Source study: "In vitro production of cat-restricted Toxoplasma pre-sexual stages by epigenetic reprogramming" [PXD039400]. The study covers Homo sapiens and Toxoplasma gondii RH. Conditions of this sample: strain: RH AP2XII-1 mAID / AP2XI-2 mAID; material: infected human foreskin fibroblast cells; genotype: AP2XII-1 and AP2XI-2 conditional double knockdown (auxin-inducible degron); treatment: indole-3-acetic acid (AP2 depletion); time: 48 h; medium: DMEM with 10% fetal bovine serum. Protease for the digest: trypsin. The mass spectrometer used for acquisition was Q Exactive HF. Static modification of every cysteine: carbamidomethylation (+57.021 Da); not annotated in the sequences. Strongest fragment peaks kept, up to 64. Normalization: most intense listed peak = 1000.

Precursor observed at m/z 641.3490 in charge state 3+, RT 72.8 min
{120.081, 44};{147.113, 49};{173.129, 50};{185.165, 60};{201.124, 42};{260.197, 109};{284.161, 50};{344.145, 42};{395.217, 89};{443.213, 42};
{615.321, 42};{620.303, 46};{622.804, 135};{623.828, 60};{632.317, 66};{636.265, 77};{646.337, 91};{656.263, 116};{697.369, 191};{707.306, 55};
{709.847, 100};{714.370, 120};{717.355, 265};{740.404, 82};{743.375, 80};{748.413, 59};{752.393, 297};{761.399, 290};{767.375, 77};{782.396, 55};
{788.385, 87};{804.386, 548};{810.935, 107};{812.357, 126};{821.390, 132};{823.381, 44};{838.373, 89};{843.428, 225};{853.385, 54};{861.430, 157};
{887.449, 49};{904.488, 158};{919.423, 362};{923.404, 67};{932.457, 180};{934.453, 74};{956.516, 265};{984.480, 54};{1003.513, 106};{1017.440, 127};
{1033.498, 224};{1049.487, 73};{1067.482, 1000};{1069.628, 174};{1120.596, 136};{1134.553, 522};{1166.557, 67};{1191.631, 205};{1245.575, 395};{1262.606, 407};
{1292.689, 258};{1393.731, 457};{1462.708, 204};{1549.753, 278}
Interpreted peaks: y1+ 147.113, y2+ 260.197, y6+ 748.413, y9+ 1120.596, y10+ 1191.631, y11+ 1292.689, y12+ 1393.731, y12++ 697.369, y13++ 761.399, y14++ 810.935, b2+ 201.124, y13-H2O++ 752.393, b3-H2O+ 284.161, b7-NH3+ 714.370, a2+ 173.129
Putative peptide: ISTVQTTATDRPIYDIK 99%
Error: +4.9 ppm
Protein match: Peptidyl-prolyl cis-trans isomerase (BN1205_017840, B9PHW7)
Residues: 168-184